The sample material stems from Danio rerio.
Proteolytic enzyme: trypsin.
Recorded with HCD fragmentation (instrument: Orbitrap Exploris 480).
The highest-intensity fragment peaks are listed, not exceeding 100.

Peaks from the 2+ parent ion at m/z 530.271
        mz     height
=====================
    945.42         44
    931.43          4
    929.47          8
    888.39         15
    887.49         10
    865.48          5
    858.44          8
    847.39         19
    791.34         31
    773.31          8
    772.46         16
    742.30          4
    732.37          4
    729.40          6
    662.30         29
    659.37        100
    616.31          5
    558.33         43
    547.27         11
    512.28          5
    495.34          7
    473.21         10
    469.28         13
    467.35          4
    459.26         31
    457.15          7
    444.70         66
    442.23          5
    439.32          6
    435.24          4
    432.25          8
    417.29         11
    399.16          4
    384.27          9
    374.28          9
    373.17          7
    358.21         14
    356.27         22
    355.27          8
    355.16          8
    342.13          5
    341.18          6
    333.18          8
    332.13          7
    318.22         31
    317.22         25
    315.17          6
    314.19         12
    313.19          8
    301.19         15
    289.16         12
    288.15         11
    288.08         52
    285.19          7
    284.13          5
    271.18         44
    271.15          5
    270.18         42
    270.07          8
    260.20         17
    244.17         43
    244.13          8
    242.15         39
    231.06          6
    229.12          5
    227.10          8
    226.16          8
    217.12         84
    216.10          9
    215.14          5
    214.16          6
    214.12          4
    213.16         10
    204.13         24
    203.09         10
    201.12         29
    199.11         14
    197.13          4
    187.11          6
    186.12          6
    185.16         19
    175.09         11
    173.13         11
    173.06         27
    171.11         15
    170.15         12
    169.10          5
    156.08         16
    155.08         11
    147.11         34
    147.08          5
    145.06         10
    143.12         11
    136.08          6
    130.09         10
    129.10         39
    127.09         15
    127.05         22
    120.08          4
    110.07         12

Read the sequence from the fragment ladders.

The precursor sits at m/z 530.271 with charge 2+, so the neutral mass is 1058.527 Da.

y series, reading in from the C-terminus, initial value water plus a proton (19.018):
y1 147.11: +128.09 = K
y2 244.17: +97.06 = P
y3 358.21: +114.04 = N
y4 459.26: +101.05 = T
y5 558.33: +99.07 = V
y6 659.37: +101.04 = T
y7 772.46: +113.09 = L/I
y8 887.49: +115.03 = D
Between the last y ion and the whole peptide (MH+): 172.04 = a gap that fits D + G (order open)

b ions read from the N-terminal end; the starting point is a proton (1.007):
b2 173.06: +172.05 = a gap that fits D + G (order open)
b3 288.08: +115.02 = D

That gives <gap 172.05>DLTVTNPK; these steps do not settle the rest. L stands for leucine or isoleucine, which have the same mass.

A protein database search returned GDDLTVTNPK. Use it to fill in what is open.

172.05 = GD (calculated 172.048)
Total: 1058.524 Da calculated, 1058.527 Da from the precursor.

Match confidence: 99%
What each peak is: y1-H2O = 129.10 | y1-NH3 = 130.09 | a2 = 145.06 | y1 = 147.11 | b2 = 173.06 | y2-H2O = 226.16 | y2 = 244.17 | b3-H2O = 270.07 | b3 = 288.08 | y3-NH3 = 341.18 | y3 = 358.21 | y8-H2O^2 = 435.24 | y4-NH3 = 442.23 | y4 = 459.26 | y5 = 558.33 | y6 = 659.37 | y7 = 772.46 | y8 = 887.49